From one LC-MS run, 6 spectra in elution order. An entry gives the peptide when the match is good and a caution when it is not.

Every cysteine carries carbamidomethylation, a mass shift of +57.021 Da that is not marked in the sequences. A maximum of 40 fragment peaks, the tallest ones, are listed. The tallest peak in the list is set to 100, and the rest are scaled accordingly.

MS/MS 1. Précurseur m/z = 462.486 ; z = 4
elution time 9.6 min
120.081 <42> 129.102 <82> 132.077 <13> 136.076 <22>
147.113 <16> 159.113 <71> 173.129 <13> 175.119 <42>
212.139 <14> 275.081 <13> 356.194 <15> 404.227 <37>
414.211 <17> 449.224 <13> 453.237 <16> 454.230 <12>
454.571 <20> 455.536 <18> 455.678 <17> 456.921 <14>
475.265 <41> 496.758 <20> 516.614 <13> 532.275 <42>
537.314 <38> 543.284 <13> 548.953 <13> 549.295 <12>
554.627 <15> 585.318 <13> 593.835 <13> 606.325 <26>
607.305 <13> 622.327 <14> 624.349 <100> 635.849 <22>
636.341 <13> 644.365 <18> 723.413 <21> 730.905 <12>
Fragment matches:
175.119,y1 +R
606.325,y5
496.758,y9++
532.275,y10++ +A
Assignment: AQKDGVGQAASEVSKESR, 60%

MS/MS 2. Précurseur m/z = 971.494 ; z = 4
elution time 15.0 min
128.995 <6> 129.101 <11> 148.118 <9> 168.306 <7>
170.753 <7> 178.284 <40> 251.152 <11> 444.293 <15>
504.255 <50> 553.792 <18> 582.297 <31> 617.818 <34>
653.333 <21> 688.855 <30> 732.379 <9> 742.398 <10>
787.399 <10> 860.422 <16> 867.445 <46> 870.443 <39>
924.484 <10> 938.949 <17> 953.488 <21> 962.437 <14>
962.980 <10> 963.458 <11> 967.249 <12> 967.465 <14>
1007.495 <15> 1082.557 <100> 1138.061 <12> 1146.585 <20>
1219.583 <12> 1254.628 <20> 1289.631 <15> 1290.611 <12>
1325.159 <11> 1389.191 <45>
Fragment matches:
444.293,y4
867.445,y16++
1082.557,y20++
1146.585,y21++ +Q
1289.631,y24++ +ASQ
1325.159,y25++ +A
1389.191,y27++ +GA
742.398,b7
870.443,b8 +Q
1007.495,b9 +H
504.255,b9++
553.792,b10++ +V
582.297,b11++ +G
617.818,b12++ +A
653.333,b13++ +A
688.855,b14++ +A
732.379,b15++ +S
860.422,b17++ +QQ
1138.061,y21-NH3++
787.399,b16-H2O++
967.249,parent-NH3++++
Assignment: ARGQETVQHVGAAASQQPGYIPPRPQQSPTEGDLVGR, 90%
Elemental formula: C165H264N54O55 | Residues the ladder does not order: A1-V7, P18-I21, P22-D33, L34-R37

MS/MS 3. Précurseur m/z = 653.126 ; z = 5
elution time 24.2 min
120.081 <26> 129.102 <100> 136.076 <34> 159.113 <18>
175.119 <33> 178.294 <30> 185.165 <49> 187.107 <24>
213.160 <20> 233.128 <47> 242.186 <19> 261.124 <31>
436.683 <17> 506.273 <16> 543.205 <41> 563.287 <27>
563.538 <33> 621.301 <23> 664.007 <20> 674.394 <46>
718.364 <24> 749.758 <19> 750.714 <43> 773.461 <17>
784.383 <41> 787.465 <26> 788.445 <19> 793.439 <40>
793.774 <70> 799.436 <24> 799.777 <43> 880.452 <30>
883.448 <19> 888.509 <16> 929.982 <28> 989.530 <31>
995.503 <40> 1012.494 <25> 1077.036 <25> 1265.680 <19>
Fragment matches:
175.119,y1 +R
674.394,y6
773.461,y7 +V
989.530,y9 +SE
1265.680,y11 +YL
880.452,y15++
929.982,y16++ +V
995.503,y17++ +M
664.007,y17+++
1077.036,y18++ +Y
718.364,y18+++
750.714,y19+++ +P
242.186,b2 +LK
784.383,b7
883.448,b8 +V
1012.494,b9 +E
543.205,int. PDNTD
136.076,immonium Y
Assignment: LKPDNTDVEPYMVDEHIYLSEVSNGLKR, 90%
Elemental formula: C143H225N37O48S | Residues the ladder does not order: L1-K2, P3-D7, D14-I17, Y18-L19, S20-E21, S23-K27

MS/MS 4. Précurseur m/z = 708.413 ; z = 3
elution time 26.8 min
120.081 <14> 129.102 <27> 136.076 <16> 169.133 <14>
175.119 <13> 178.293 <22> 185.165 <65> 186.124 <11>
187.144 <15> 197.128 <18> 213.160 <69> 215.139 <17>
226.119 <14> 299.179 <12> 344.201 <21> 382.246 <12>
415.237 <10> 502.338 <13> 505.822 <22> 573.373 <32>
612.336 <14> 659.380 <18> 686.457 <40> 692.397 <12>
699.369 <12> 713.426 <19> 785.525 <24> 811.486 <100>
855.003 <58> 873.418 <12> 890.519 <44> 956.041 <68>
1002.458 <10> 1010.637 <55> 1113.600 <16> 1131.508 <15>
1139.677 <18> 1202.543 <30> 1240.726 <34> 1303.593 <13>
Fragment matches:
175.119,y1 +R
502.338,y4 +TLL
573.373,y5 +A
686.457,y6 +L
785.525,y7 +V
1010.637,y9 +PQ
505.822,y9++
1139.677,y10 +E
1240.726,y11 +T
713.426,y13++ +GK
811.486,y15++ +PV
855.003,y16++ +S
890.519,y17++ +A
956.041,y18++ +M
213.160,b2 +VL
344.201,b3 +M
415.237,b4 +A
1113.600,b11
185.165,a2
169.133,int. PV-CO
186.124,int. GK
187.144,int. TL-CO
197.128,int. PV
215.139,int. TL
226.119,int. PQ
382.246,int. PVGK
612.336,int. PVGKTE
Assignment: VLMASPVGKTEPQVLATLLR, 99%
Elemental formula: C95H167N25O27S | Residues the ladder does not order: V1-L2, P6-V7, G8-K9, P12-Q13, T17-L19

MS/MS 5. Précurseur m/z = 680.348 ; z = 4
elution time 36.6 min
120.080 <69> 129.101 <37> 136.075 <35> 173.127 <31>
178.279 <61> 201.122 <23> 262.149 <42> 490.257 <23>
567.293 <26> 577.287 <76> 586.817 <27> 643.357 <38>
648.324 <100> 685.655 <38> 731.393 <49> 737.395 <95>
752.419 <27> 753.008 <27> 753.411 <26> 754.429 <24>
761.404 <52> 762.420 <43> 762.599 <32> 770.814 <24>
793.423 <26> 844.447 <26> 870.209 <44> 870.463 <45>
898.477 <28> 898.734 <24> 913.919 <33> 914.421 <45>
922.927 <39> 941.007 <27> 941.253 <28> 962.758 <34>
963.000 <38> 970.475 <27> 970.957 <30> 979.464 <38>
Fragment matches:
262.149,y2 +SR
490.257,y4 +LD
577.287,y5 +S
648.324,y6 +A
761.404,y7 +L
922.927,b16++
979.464,b17++ +L
913.919,b16-H2O++
914.421,b16-NH3++
970.475,b17-H2O++
970.957,b17-NH3++
120.080,immonium F
Assignment: QETHSLTEAVEKQFDTLLASLDSR, 90%
Elemental formula: C116H188N32O43 | Residues the ladder does not order: Q1-T16, L21-D22, S23-R24

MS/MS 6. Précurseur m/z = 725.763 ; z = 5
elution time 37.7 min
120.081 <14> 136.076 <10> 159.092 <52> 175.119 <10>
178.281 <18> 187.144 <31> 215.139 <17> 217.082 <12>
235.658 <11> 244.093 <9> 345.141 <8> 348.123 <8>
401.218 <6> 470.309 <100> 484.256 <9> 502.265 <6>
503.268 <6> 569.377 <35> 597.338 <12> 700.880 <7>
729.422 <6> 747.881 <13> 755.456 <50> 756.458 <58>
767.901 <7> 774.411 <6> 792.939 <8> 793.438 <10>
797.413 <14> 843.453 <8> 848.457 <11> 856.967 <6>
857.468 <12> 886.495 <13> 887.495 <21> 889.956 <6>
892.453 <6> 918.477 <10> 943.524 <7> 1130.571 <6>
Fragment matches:
175.119,y1 +R
747.881,y13++
797.413,y14++ +V
767.901,b15-H2O++
120.081,immonium F
Assignment: QVHPDTGISSKAMSIMNSFVTDIFERIASEASR, 60%

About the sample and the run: This sample is of Mus musculus origin. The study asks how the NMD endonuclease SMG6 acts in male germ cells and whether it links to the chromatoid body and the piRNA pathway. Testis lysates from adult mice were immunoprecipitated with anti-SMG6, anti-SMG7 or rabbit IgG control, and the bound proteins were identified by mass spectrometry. Sample conditions: material: chromatoid body from testis; genotype: control (Smg6 floxed, Ngn3-Cre negative); extract: DDX4 immunoprecipitation (chromatoid body isolation). The digest was prepared with trypsin. Fragmentation: HCD; instrument: LTQ Orbitrap Elite.